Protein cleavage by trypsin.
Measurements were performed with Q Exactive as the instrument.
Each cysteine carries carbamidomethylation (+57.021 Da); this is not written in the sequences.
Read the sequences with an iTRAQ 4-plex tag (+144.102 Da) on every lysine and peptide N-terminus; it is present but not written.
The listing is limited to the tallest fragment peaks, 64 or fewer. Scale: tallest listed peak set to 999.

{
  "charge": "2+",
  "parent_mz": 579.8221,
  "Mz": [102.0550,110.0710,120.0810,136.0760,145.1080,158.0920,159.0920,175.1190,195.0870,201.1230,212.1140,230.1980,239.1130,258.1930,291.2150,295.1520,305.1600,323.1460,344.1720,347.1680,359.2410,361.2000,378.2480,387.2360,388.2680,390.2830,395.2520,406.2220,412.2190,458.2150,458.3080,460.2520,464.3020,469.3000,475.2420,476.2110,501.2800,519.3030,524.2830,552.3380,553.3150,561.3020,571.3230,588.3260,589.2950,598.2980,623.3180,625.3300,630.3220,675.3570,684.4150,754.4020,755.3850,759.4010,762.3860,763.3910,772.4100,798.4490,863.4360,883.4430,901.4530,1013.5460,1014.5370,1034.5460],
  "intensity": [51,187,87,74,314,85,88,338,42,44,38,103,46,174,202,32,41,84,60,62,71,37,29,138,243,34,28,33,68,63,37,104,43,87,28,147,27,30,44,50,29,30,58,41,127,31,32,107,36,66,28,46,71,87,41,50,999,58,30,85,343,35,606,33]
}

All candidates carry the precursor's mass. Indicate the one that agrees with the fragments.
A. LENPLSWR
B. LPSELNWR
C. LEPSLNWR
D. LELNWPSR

The answer is LEPSLNWR, option C.

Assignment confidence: 0.99
Interpreted peaks: 772.41 (y6+), 901.45 (y7+), 175.12 (y1+), 145.11 (cleaved tag), 258.19 (b1+), 387.24 (b2+), 230.20 (a1+), 159.09 (imm W), 158.09 (y1-NH3+), 883.44 (y7-H2O+), 755.39 (y6-NH3+), 359.24 (a2+), 412.22 (internal PSLN), 675.36 (y5+), 458.22 (y3-NH3+), 344.17 (y2-NH3+), 571.32 (b4+), 798.45 (b6+), 102.06 (imm E), 754.40 (y6-H2O+), 201.12 (internal SL), 588.33 (y4+), 361.20 (y2+), 598.30 (internal PSLNW), 553.32 (b4-H2O+), 475.24 (y3+)